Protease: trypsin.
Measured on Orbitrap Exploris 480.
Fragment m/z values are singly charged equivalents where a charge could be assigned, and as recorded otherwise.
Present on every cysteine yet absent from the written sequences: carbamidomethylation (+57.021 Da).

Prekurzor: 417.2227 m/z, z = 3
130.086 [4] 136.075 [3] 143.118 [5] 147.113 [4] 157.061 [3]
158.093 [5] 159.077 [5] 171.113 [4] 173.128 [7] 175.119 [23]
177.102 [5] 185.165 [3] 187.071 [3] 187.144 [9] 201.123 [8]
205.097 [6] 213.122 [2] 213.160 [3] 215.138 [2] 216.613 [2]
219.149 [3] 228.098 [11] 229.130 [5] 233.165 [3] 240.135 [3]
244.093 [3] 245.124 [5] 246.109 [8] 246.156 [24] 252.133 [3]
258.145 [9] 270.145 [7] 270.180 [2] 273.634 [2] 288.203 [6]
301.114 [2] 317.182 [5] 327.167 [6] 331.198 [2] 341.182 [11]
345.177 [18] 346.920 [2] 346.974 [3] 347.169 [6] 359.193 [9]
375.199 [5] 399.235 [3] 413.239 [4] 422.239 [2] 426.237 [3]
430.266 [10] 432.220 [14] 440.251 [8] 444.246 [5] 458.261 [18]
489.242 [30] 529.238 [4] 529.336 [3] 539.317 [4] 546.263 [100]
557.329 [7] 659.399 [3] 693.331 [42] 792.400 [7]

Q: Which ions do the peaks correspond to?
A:
m/z 175.119: y1
m/z 246.156: y2
m/z 375.199: y3
m/z 432.220: y4
m/z 216.613: y4^2
m/z 489.242: y5
m/z 245.124: y5^2
m/z 546.263: y6
m/z 273.634: y6^2
m/z 693.331: y7
m/z 347.169: y7^2
m/z 792.400: y8
m/z 201.123: b2
m/z 359.193: b4
m/z 458.261: b5
m/z 557.329: b6
m/z 158.093: y1-NH3
m/z 229.130: y2-NH3
m/z 529.238: y6-NH3
m/z 270.145: b3-H2O
m/z 341.182: b4-H2O
m/z 440.251: b5-H2O
m/z 539.317: b6-H2O
m/z 173.128: a2
m/z 331.198: a4
m/z 430.266: a5
m/z 529.336: a6
m/z 143.118: internal AV-CO
m/z 159.077: internal SA
m/z 171.113: internal AV
m/z 177.102: internal FG-CO
m/z 187.071: internal GE
m/z 205.097: internal FG
m/z 228.098: internal SSA-H2O
m/z 240.135: internal SAV-H2O
m/z 244.093: internal GGE
m/z 246.109: internal SSA
m/z 258.145: internal SAV
m/z 270.180: internal AVV
m/z 301.114: internal GGGE
m/z 345.177: internal SSAV

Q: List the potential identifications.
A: LSSAVVFGGGEAR 99%

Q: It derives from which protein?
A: Nibrin (NBN, O60934), residues 238 to 250.

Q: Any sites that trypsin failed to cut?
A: Zero.

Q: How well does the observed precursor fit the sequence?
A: The deviation from the calculated m/z of 417.2227 is 0.0 ppm.